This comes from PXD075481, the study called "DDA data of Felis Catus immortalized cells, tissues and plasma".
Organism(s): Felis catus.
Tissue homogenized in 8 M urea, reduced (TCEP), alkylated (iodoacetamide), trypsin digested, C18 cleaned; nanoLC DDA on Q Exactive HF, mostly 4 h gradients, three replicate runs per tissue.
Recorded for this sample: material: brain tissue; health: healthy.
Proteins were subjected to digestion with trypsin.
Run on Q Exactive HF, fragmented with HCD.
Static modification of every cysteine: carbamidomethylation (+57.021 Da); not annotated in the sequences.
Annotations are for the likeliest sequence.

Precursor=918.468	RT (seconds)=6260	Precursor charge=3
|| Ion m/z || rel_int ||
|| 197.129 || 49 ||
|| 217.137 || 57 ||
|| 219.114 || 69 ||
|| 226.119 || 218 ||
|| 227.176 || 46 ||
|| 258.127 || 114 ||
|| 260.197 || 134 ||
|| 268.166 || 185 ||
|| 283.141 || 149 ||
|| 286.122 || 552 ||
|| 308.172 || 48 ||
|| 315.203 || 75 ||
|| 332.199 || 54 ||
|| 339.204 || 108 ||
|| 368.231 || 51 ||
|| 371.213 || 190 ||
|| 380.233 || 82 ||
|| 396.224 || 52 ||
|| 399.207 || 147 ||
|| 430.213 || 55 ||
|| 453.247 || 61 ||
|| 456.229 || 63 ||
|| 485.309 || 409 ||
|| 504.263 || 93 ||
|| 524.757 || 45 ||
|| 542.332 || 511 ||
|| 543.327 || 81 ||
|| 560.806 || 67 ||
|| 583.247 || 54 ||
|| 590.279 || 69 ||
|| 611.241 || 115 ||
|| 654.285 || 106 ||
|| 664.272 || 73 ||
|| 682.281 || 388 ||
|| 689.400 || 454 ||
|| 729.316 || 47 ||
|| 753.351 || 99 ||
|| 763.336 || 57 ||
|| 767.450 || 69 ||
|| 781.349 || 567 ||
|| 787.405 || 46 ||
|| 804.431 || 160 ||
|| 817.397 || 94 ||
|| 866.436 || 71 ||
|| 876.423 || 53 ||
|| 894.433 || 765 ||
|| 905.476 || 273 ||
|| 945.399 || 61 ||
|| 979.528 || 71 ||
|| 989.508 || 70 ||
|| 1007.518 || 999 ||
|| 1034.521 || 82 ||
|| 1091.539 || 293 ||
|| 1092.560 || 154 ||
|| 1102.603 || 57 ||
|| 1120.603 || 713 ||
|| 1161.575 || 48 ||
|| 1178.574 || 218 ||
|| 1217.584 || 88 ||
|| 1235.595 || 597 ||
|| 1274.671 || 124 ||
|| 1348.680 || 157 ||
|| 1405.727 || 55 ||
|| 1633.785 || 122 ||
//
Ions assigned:
- 226.119: PQ internal
- 227.176: LL internal
- 260.197: y2+
- 268.166: LPG internal
- 283.141: GPQ internal
- 286.122: PGM internal
- 308.172: HAV internal
- 339.204: PQI internal
- 396.224: GPQI internal
- 399.207: LPGM internal
- 430.213: FGPQ internal
- 456.229: PGMLG internal
- 485.309: y4+
- 504.263: b10++
- 542.332: y5+
- 560.806: b11++
- 583.247: a6+
- 611.241: b6+
- 654.285: a7+
- 664.272: b7-H2O+
- 682.281: b7+
- 689.400: y6+
- 753.351: a8+
- 763.336: b8-H2O+
- 781.349: b8+
- 787.405: y7-NH3+
- 804.431: y7+
- 817.397: y16++
- 866.436: a9+
- 876.423: b9-H2O+
- 894.433: b9+
- 905.476: y8+
- 979.528: a10+
- 989.508: b10-H2O+
- 1007.518: b10+
- 1034.521: y9+
- 1091.539: y10+
- 1120.603: b11+
- 1178.574: y11+
- 1217.584: y12-H2O+
- 1235.595: y12+
- 1274.671: b13+
- 1348.680: y13+
- 1405.727: b14+
- 1633.785: y16+
Best hit: TGEGEHAVLLLPGMLGSGETDFGPQIK [very high, 99%]
Mods: none
Monoisotopic mass: 2752.3742 Da
Share of listed intensity explained: 87%
Cleavages seen: 18 of 26
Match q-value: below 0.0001
Organism: Felis catus
Observed mass: 2752.382 Da
Residues the ladder does not order: T1-H6, P12-G13, P24-Q25, I26-K27